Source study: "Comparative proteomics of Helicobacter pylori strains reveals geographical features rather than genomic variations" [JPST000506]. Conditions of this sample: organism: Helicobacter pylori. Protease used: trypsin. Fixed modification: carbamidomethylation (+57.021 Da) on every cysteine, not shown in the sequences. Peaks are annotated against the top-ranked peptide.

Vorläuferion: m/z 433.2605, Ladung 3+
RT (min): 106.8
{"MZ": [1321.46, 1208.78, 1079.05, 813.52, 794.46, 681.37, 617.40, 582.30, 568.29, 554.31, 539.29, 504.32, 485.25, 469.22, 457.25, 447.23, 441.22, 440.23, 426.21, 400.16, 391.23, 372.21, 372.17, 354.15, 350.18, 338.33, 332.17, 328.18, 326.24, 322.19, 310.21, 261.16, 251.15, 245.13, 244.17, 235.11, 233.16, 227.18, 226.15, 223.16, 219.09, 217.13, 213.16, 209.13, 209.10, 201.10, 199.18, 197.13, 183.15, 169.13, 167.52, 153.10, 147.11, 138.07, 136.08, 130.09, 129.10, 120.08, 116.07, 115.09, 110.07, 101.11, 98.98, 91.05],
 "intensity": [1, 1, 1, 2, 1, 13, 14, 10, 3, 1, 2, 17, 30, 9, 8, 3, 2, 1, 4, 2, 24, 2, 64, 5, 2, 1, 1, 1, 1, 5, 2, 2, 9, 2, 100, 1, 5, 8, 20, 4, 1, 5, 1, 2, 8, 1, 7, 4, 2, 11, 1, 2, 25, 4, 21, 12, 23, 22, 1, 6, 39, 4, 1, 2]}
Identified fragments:
101.11,Imm-K
110.07,Imm-H
120.08,Imm-F
129.10,y1-H2O
130.09,y1-NH3
136.08,Imm-Y
147.11,y1
169.13,internal PV-CO
197.13,internal PV
199.18,internal IL-CO
209.10,internal AH
213.16,internal VI
217.13,internal FP-CO
223.16,internal HI-CO
226.15,y2-H2O
227.18,internal IL
233.16,internal LF-CO
235.11,b2
244.17,y2
245.13,internal FP
251.15,internal HI
261.16,internal LF
310.21,internal IPV
322.19,internal AHI
326.24,internal VIL
354.15,b3-H2O
372.17,b3
391.23,y3
485.25,b4
504.32,y4
554.31,a5
582.30,b5
617.40,y5
681.37,b6
794.46,b7
813.52,y7
Ranking:
#1 YAHIPVILFPK - confident
Modifications: none
Elemental formula: C66H100N14O13
Bond coverage: 9 of 10
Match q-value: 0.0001
Organism: Helicobacter pylori